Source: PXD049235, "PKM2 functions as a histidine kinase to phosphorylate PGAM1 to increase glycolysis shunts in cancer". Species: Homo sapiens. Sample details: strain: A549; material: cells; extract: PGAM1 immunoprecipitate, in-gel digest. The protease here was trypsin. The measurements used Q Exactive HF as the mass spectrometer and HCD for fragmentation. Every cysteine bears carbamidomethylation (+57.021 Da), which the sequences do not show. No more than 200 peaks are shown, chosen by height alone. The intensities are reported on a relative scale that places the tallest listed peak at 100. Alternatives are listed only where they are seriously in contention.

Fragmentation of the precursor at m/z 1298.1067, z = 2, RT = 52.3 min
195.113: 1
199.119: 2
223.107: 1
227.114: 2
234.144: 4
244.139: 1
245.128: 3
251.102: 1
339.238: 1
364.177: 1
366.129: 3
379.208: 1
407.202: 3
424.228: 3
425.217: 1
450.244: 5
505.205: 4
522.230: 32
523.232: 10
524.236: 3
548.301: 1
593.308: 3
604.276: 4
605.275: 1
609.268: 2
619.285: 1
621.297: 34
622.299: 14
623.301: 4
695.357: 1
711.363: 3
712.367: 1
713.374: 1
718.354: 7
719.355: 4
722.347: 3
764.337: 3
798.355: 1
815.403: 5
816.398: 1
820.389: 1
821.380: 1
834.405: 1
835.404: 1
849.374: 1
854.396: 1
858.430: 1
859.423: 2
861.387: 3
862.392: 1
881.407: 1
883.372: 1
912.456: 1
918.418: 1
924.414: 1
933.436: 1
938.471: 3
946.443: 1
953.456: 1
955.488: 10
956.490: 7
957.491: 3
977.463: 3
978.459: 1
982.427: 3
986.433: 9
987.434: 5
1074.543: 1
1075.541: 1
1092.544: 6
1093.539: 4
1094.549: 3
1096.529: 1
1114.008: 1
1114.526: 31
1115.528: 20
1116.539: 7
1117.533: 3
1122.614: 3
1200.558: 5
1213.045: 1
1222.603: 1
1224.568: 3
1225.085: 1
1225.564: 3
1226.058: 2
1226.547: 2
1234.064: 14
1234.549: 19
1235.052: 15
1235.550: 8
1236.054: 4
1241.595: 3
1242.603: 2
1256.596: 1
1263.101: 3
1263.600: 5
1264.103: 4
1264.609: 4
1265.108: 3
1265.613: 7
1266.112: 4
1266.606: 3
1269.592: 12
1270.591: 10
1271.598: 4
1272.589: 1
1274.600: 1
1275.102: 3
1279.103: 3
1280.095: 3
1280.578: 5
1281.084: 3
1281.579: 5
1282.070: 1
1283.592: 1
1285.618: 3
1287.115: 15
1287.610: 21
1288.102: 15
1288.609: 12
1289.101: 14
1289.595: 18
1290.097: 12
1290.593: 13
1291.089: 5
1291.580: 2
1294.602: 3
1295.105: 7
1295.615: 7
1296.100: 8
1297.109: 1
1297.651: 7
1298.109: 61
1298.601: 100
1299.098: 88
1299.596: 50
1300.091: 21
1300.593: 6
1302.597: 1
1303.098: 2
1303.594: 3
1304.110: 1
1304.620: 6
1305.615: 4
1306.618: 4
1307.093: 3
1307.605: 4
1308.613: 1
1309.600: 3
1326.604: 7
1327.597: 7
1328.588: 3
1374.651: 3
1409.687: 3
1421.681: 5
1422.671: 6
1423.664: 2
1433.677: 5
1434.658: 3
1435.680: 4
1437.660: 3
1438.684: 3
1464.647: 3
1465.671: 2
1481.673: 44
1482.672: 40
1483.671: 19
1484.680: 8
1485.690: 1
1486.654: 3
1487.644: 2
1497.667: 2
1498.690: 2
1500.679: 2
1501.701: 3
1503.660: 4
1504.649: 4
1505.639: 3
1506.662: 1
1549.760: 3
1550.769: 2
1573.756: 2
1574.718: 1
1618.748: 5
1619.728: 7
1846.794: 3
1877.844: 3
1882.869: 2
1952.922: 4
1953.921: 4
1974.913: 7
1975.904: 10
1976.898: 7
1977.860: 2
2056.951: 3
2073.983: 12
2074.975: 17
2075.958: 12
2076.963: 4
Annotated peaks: b2-NH3 227.11 | y2 234.14 | b2 244.14 | internal SYD 366.13 | a3 379.21 | b3 407.20 | b4-NH3 505.21 | b4 522.23 | b4 13C 523.23 | b4 13C2 524.24 | y5 548.30 | b5-NH3 604.28 | b5-NH3 13C 605.28 | internal PFYSN 609.27 | b5 621.30 | b5 13C 622.30 | b5 13C2 623.30 | y6 711.36 | y6 13C 712.37 | y6 13C2 713.37 | b6 718.35 | b6 13C 719.36 | internal PFYSNI 722.35 | b7 815.40 | y7 858.43 | b8 912.46 | y8 955.49 | y8 13C 956.49 | y8 13C2 957.49 | y9-H2O 1074.54 | y9-H2O 13C 1075.54 | y9 1092.54 | y9 13C 1093.54 | y9 13C2 1094.55 | a11 1241.60 | a11 13C 1242.60 | b11 1269.59 | b11 13C 1270.59 | b11 13C2 1271.60 | y11 1326.60 | y11 13C 1327.60 | b13 1503.66 | y16 1877.84 | y17 1974.91 | y17 13C 1975.90 | y17 13C2 1976.90 | y18-NH3 2056.95 | y18 2073.98 | y18 13C 2074.98
What it could be:
* RSYDVPPPPMEPDHPFYSNISK, carrying a sodium ion in place of a proton (+21.982 Da) at an undetermined site (confidence 0.90)
Observed mass: 2594.199 Da